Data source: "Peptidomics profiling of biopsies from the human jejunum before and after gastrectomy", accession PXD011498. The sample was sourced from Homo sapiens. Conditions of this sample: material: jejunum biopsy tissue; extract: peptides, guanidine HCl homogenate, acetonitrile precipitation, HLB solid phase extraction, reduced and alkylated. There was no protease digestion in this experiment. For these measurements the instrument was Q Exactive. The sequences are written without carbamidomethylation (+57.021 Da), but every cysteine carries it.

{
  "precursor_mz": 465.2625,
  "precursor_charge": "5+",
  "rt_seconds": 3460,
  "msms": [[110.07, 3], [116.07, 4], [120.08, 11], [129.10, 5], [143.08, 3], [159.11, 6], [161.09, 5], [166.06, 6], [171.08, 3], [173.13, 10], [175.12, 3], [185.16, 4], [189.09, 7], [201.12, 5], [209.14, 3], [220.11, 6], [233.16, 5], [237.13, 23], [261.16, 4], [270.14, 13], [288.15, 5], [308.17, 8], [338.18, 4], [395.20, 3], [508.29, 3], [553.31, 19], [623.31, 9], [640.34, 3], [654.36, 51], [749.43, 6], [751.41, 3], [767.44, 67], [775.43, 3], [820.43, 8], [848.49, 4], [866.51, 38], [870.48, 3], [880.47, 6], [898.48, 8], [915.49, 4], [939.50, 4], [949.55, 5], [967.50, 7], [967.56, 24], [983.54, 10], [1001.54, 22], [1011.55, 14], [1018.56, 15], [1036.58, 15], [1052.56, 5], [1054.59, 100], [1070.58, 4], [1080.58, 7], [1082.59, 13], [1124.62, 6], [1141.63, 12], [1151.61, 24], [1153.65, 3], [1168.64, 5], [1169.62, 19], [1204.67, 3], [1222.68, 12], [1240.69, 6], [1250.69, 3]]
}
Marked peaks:
1054.59	y_9
767.44	y_6
654.36	y_5
866.51	y_7
1151.61	b_11-H2O
967.56	y_8
237.13	b_2
553.31	y_4
1169.62	b_11
1036.58	y_9-H2O
1011.55	b_9
270.14	int(VST-H2O)
1082.59	b_10
1222.68	y_11-H2O
1141.63	a_11
120.08	F immonium
173.13	int(SL-CO)
623.31	b_6
898.48	b_8
308.17	b_3
189.09	int(ST)
880.47	b_8-H2O
1240.69	y_11
749.43	y_6-H2O
233.16	int(FL-CO)
288.15	int(VST)
161.09	int(ST-CO)
201.12	int(SL)
949.55	y_8-H2O
338.18	y_2
848.49	y_7-H2O
261.16	int(FL)
751.41	b_7
1153.65	y_10
110.07	H immonium
870.48	a_8
395.20	b_4
1250.69	b_12-H2O
175.12	y_1
209.14	a_2
508.29	b_5
171.08	int(ST-H2O)
Top candidate: VHASLDKFLASVSTVLTSKYR
Reliability: very strong
Modified residues: none; Explained intensity: 81%; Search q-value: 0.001; Protein: Hemoglobin subunit alpha (HBA1, P69905); Species: Homo sapiens; Stretches of unproven order: V1-H2, S18-K19